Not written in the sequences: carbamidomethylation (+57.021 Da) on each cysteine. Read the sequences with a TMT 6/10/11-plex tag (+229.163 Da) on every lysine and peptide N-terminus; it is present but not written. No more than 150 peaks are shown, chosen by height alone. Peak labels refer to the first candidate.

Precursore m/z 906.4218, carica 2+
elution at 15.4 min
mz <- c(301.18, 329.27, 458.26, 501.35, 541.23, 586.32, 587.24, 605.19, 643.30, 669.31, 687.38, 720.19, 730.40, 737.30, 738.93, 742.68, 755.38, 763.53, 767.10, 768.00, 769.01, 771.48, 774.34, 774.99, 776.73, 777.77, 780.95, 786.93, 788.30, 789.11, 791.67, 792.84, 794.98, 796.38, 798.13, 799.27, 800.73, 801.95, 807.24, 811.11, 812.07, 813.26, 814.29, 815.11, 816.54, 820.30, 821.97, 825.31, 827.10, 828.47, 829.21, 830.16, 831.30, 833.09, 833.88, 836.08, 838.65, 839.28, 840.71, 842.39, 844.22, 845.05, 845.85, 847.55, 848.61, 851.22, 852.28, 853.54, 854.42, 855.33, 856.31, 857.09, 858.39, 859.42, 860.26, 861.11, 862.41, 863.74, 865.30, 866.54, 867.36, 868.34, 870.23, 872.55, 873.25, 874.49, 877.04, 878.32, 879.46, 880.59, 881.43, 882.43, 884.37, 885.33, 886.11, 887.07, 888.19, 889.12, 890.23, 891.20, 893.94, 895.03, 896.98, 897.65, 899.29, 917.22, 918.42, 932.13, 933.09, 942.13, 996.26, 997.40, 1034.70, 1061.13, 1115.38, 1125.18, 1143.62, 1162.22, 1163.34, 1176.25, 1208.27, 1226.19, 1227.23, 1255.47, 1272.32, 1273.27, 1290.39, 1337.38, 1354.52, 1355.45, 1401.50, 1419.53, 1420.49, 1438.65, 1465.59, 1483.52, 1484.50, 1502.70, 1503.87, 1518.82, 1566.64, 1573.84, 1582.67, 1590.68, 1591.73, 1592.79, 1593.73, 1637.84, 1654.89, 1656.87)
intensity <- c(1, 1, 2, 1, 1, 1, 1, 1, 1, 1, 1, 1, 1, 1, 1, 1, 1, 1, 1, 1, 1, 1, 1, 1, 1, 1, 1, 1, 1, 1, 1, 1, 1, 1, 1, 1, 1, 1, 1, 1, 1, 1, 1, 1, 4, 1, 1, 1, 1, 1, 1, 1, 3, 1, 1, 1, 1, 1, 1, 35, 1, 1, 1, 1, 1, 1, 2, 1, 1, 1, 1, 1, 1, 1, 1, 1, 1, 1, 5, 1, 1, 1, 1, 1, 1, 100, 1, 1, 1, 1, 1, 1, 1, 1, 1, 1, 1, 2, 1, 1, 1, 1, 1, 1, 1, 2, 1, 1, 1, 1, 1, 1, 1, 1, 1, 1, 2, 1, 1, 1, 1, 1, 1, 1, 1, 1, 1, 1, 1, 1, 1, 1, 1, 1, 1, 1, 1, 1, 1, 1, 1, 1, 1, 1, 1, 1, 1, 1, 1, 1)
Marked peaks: 816.54 [b5], 1143.62 [b8]
ID: VEQTETPEM(+15.99)M(+15.99)EAR (confidence 90%)
Modified residues: oxidation on M9 and oxidation on M10
Formula: C70[13C]4H123N18[15N]O29S2
Calculated monoisotopic mass: 1810.8280 Da
Precursor error: +0.6 ppm
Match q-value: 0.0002
Organism: Homo sapiens
Residues whose order the peaks leave open: V1-E5, T6-E8, M9-R13

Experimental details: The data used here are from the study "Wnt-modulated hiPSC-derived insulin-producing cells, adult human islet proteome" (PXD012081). The sample comes from Homo sapiens. Cells and islets lysed, FASP digestion, TMT 11-plex labelling, offline basic pH reversed-phase fractionation into 12 fractions; nanoLC (Accucore C18, 2.5 h gradient) on Orbitrap Fusion with multi-notch SPS-MS3 quantification. The sample: run type: fraction series; material: hiPSC-derived pancreatic endocrine cells and adult pancreatic islets (mixed in TMT pool); extract: basic pH reversed-phase peptide fraction. Proteins were cut into peptides with trypsin. MS instrument: Orbitrap Fusion | fragmentation: CID. Fragment m/z values are accurate only to about 0.5.